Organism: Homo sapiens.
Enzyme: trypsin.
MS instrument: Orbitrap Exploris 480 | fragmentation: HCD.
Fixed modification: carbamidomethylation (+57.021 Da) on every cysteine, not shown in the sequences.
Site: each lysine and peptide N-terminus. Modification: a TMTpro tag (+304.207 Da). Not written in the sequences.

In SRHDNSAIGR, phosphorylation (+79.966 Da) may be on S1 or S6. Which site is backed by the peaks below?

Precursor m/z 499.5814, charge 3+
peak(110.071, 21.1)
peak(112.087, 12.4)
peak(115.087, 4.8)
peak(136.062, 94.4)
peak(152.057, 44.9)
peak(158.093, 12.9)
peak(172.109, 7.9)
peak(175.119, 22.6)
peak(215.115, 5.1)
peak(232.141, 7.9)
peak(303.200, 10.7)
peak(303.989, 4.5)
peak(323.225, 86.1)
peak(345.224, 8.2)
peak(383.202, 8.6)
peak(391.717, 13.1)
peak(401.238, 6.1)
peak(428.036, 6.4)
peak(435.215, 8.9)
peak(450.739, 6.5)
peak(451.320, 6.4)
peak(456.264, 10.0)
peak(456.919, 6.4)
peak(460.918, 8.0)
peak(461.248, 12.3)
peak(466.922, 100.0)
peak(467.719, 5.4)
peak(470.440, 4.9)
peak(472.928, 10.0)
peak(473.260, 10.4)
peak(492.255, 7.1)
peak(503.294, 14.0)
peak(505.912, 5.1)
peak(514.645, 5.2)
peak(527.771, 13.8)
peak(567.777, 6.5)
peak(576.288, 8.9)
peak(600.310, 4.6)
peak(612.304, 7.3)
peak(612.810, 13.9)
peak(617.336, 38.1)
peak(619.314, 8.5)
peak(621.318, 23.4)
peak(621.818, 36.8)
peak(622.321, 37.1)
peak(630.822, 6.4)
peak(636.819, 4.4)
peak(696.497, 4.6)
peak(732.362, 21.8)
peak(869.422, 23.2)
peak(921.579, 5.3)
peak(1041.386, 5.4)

ion(s): y6 at 617.336, y7 at 732.362 and y8 at 869.422 | fits: S1 | does not fit: S6. It is on S1, making the peptide S[Phospho]RHDNSAIGR.

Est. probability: 0.99
What each peak is: {"175.119": "y1", "232.141": "y2", "345.224": "y3", "503.294": "y5", "617.336": "y6", "732.362": "y7", "869.422": "y8", "435.215": "y8++", "158.093": "y1-NH3", "215.115": "y2-NH3", "391.717": "b4-H3PO4++", "492.255": "b6-H3PO4++", "527.771": "b7-H3PO4++", "466.922": "p-H3PO4+++", "110.071": "imm H", "112.087": "imm R-NH3"}